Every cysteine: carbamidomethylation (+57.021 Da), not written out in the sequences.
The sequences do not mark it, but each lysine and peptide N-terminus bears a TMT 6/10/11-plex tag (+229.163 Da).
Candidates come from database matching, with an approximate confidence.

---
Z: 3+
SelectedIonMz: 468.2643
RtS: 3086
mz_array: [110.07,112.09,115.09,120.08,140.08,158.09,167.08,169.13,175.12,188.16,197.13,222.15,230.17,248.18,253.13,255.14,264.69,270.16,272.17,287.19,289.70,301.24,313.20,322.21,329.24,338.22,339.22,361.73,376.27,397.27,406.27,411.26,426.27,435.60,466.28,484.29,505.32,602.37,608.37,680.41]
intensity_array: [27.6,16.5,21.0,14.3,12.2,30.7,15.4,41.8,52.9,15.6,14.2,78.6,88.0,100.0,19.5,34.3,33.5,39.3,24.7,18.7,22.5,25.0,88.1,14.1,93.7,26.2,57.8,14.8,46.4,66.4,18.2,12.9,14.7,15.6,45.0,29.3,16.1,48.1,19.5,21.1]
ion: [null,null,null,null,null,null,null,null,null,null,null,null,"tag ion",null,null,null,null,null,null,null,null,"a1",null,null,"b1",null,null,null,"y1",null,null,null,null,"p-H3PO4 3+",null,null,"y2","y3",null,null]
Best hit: VPPT[+79.9663]PPEK, probability 0.98
PTMs: phosphorylation on T4
Formula: C56[13C]8H106N11[15N]2O19P
Calculated monoisotopic mass: 1401.7675 Da
Error: +2.6 ppm
Cleavages seen: 4 of 7
Protein: Uncharacterized protein KIAA1671 (KIAA1671, Q9BY89)
Residues: 267-274
Taxon: Homo sapiens
Measured neutral mass: 1401.771 Da

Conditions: Material from Homo sapiens was analysed. Experimental condition: material: biliary tract cancer cells; strain: KKU-100; time: 30 min; extract: Fe(III)-IMAC phosphopeptide enrichment. The proteins were cleaved with trypsin. Spectrometer: Q Exactive.